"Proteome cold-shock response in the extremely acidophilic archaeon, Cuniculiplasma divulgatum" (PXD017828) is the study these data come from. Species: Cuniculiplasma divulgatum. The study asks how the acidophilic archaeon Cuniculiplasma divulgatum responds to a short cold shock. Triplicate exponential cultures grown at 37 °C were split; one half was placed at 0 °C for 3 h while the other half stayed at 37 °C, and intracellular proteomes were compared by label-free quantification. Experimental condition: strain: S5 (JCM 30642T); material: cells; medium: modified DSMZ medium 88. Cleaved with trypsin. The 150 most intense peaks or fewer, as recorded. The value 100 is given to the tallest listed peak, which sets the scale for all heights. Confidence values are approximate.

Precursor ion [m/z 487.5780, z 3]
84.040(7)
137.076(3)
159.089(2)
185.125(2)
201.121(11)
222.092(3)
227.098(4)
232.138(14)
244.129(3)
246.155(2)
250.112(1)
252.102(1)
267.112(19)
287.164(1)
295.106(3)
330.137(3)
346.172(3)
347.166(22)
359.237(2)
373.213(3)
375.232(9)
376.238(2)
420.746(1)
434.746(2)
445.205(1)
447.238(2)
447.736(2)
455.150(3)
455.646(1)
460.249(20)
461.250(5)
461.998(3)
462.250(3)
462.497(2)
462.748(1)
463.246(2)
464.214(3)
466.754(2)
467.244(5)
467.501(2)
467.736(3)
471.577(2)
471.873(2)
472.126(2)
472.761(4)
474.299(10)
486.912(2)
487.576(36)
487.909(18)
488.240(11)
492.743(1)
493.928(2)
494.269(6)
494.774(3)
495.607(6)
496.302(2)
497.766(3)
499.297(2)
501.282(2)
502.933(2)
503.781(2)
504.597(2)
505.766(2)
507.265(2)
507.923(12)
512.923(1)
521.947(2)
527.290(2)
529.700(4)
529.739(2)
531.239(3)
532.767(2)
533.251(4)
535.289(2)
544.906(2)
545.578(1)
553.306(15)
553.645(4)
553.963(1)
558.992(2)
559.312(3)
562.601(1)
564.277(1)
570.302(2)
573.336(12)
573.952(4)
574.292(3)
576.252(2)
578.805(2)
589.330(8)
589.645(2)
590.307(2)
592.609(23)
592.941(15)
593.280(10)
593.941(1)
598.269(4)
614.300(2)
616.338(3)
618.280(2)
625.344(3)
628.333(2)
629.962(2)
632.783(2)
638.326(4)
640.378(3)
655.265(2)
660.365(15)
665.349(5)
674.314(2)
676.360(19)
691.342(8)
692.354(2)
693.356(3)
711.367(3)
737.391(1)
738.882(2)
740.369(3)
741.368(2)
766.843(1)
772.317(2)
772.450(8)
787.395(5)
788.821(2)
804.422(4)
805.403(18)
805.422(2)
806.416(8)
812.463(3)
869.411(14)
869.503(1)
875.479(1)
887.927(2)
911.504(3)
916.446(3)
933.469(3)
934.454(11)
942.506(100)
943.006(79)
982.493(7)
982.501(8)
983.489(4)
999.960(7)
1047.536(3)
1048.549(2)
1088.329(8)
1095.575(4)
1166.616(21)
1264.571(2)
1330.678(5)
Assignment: MYAIIEDEHLAR
Estimated confidence: 90%
Modified residues: none | Cleavages seen: 10 of 11 | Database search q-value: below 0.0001 | Protein match: DNA-directed RNA polymerase subunit Rpo7 (rpo7, A0A1R4A7W2) | Protein's organism: Cuniculiplasma divulgatum | Neutral mass: 1459.712 Da
Assigned peaks:
y2+	246.155
y3+	359.237
y4+	496.302
y5+	625.344
y6+	740.369
y7+	869.411
y8+	982.493
y9+	1095.575
y10+	1166.616
y11++	665.349
b2+	295.106
a2+	267.112
prec+++	487.576
prec+++ M+1	487.909
prec+++ M+2	488.240
y6+ M+1	741.368
y8+ M+1	983.489